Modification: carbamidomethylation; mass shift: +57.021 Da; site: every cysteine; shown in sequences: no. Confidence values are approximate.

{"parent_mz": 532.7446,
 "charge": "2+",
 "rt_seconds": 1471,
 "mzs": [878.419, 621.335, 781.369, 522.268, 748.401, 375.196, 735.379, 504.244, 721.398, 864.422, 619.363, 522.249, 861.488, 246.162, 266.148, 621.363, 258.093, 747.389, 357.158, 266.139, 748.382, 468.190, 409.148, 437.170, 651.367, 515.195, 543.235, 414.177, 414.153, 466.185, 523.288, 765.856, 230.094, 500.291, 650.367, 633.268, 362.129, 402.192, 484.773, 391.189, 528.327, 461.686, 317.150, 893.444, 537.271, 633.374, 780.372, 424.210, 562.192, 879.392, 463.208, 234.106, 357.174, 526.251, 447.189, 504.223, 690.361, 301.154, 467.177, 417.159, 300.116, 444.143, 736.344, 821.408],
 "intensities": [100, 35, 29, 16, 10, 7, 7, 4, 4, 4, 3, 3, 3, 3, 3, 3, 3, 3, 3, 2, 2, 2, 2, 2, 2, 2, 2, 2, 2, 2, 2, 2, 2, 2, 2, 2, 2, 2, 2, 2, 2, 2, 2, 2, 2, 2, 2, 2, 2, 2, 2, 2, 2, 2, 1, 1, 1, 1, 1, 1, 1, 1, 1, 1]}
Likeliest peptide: GEPCVFEAR
Certainty: 99%
Mods: only the fixed ones; Error: -1.0 ppm; Matched intensity: 63%; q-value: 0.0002; From protein: Sensor protein DivL (divL, Q9RQQ9); Residues whose order the peaks leave open: E7-R9
Interpreted peaks: 230.094 -> int(PC-28) | 258.093 -> int(PC) | 357.158 -> int(PCV) | 375.196 -> y3 | 391.189 -> y6^2 | 504.244 -> y8^2 | 522.268 -> y4 | 621.335 -> y5 | 633.268 -> int(PCVFE) | 781.369 -> y6 | 878.419 -> y7

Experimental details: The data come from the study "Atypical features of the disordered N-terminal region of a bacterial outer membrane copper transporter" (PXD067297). Origin (species): Caulobacter vibrioides NA1000. Periplasmic/OM extraction with Zwittergent, FASP digestion with trypsin or trypsin/Glu-C, nanoElute C18 column, timsTOF Pro PASEF, Mascot search. Experimental condition: strain: NA1000; medium: PYE. Proteins were digested with trypsin. The experiment used timsTOF Pro as its mass spectrometer.